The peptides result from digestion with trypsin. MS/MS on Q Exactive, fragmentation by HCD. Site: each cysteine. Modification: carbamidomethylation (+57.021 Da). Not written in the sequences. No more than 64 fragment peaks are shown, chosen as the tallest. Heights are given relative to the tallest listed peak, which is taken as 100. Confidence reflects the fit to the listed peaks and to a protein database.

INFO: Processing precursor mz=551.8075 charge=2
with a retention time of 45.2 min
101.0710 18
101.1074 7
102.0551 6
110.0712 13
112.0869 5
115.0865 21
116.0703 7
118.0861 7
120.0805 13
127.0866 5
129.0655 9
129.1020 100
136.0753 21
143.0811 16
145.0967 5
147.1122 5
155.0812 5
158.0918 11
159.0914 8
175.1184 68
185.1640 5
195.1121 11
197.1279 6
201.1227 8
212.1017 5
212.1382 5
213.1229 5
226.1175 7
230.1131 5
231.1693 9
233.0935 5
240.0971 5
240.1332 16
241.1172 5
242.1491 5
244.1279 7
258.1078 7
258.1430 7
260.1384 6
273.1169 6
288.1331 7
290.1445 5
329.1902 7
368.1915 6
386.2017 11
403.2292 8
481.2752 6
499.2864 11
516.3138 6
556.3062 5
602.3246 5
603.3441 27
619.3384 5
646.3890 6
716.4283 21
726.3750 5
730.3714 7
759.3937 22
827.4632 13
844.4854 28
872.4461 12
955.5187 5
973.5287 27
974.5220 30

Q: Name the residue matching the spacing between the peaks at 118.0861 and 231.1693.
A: Measured gap 113.0832 versus residue mass 113.0841: a match to leucine or isoleucine (L/I).

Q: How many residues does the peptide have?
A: It has 11 residues.

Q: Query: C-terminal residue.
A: Residue: valine (V).

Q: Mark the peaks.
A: 101.0710 is imm(Q); 101.1074 is imm(K); 115.0865 is a(2); 118.0861 is y(1); 143.0811 is b(2); 230.1131 is a(3); 231.1693 is y(2); 240.0971 is b(3)-H2O; 258.1078 is b(3); 368.1915 is b(4)-H2O; 386.2017 is b(4); 481.2752 is b(5)-H2O; 499.2864 is b(5); 556.3062 is b(6); 726.3750 is b(8)-H2O; 872.4461 is b(9)

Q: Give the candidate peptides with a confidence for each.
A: AADKLGSTQIV (very strong)

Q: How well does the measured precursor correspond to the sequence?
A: The theoretical m/z is 551.8088, which gives an error of -2.3 ppm.